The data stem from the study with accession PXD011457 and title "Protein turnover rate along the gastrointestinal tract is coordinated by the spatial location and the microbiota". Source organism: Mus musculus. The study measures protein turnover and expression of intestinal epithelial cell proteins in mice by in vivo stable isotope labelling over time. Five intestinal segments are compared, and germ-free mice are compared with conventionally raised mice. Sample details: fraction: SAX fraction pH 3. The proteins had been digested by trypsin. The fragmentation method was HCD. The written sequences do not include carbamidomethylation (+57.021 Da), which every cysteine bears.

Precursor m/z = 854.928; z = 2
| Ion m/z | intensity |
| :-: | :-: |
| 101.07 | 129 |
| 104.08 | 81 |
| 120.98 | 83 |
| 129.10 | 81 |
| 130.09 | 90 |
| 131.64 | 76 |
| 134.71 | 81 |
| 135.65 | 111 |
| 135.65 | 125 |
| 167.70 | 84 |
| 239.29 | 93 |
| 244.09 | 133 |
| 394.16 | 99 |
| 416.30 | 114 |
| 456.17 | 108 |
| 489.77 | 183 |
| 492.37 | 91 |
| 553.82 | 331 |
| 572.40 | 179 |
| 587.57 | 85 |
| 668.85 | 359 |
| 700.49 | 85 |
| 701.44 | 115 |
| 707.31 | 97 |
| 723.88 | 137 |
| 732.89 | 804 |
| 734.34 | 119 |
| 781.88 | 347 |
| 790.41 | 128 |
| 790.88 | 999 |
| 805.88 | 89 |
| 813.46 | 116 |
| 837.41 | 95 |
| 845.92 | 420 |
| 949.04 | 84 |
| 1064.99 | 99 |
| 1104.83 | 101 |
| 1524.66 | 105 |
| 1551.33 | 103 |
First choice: EDQTEYLEERRIK [0.99]
Bond coverage: 7 of 12
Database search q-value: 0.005
Protein match: Heat shock protein HSP 90-alpha (Hsp90aa1, P07901)
Residues: 192-204
Species: Mus musculus
Measured neutral mass: 1707.841 Da
Residues whose order the peaks leave open: Q3-E5, Y6-E8, R11-I12
Annotation:
- 732.89: y11++
- 845.92: parent-H2O++
- 781.88: b12++
- 553.82: y8++
- 572.40: y4
- 723.88: y11-H2O++
- 244.09: int DQ
- 101.07: imm. Q
- 790.41: y12++
- 813.46: y6-NH3
- 701.44: y5
- 416.30: y3
- 456.17: b4-H2O
- 394.16: int TEY
- 130.09: y1-NH3
- 129.10: y1-H2O